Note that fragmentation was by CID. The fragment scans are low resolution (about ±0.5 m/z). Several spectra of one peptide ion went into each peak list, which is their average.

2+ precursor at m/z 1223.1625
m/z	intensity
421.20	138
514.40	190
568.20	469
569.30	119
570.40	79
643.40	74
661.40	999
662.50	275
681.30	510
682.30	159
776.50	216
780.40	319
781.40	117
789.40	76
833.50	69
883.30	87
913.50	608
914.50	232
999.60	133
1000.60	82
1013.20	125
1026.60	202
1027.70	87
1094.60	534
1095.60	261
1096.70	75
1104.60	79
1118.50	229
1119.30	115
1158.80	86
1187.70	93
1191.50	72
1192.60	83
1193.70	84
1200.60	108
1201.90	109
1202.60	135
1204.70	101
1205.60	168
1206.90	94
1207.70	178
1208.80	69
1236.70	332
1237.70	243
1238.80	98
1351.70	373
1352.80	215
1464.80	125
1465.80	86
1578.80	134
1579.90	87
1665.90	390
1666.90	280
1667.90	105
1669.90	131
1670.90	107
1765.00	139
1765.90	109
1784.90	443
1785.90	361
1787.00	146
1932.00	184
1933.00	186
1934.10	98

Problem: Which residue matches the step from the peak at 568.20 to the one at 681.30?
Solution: The gap amounts to 113.10; the matching residue is leucine or isoleucine (L/I) at residue mass 113.08.

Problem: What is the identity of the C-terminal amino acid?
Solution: R, arginine.

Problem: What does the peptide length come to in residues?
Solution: 21 residues.

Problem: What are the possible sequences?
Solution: E(pyro)VPIFLVSNLDPLLHDFPELR
Probability correct: 0.99

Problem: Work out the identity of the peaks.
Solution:
  421.20 b4
  514.40 y4
  568.20 b5
  569.30 b5 M+1
  643.40 y5-H2O
  661.40 y5
  662.50 y5 M+1
  681.30 b6
  682.30 b6 M+1
  776.50 y6
  780.40 b7
  781.40 b7 M+1
  833.50 y14²⁺
  913.50 y7
  914.50 y7 M+1
  1013.20 y17²⁺
  1026.60 y8
  1027.70 y8 M+1
  1094.60 b10
  1095.60 b10 M+1
  1158.80 y20-H2O²⁺
  1191.50 b11-H2O
  1192.60 b11-NH3
  1236.70 y10
  1237.70 y10 M+1
  1351.70 y11
  1352.80 y11 M+1
  1464.80 y12
  1465.80 y12 M+1
  1578.80 y13
  1579.90 y13 M+1
  1665.90 y14
  1666.90 y14 M+1
  1669.90 b15
  1670.90 b15 M+1
  1765.00 y15
  1765.90 y15 M+1
  1784.90 b16
  1785.90 b16 M+1
  1932.00 b17
  1933.00 b17 M+1

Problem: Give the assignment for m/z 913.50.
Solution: m/z 913.50 is assigned as y7, that is, the last 7 residues (HDFPELR), charge 1+.

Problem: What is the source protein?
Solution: Immunity-related GTPase family M protein (Irgm, Q6AYC2), residues 227 to 247.

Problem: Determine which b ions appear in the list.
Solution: b4, b5, b6, b7, b10, b15, b16 and b17.